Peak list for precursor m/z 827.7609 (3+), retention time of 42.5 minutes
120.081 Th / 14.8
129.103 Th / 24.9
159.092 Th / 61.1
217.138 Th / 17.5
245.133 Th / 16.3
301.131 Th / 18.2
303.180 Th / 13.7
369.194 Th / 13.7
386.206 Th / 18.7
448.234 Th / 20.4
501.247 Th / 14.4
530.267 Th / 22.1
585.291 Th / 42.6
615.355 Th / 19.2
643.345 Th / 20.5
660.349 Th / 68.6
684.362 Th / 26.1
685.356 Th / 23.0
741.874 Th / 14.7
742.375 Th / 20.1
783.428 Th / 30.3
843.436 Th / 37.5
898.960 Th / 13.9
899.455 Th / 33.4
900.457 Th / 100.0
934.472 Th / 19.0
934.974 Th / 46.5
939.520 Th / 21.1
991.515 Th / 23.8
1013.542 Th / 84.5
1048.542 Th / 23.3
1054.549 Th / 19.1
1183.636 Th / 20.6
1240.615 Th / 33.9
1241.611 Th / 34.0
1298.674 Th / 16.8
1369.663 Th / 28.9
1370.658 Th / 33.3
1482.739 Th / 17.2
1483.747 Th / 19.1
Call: LSWNLATNVIEGEDGVVVHWSR
How sure: near certain
Chemical formula: C111H169N31O34
Monoisotopic mass: 2480.2448 Da
Precursor error: +6.5 ppm
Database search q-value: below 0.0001
Protein match: LPS export ABC transporter periplasmic protein LptC (DVU_1626, Q72BK9)
Organism: Nitratidesulfovibrio vulgaris
Labelled peaks: b8+ 900.457, immonium W 159.092, y4+ 585.291, y11+ isotope 1241.611, y11+ 1240.615, y12+ isotope 1370.658, y6+ 783.428, y12+ 1369.663, y5+ 684.362, y8+ 939.520, y3+ 448.234, y13++ isotope 742.375, y9+ 1054.549, y13+ isotope 1483.747, y17++ 934.472, int(ATNV) 386.206, int(WN) 301.131, y13+ 1482.739, b12+ 1298.674, y13++ 741.874, b4+ 501.247, y16++ 898.960, b3-H2O+ 369.194

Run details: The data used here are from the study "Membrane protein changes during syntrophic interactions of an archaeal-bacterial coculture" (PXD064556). Species in the dataset: Nitratidesulfovibrio vulgaris str. Hildenborough and Methanococcus maripaludis S2. Sample details: material: whole cells; medium: CCMA medium, anaerobic, 37 °C; time: stationary phase. Protease used: trypsin. Instrument: Orbitrap Exploris 480 (fragmentation by HCD).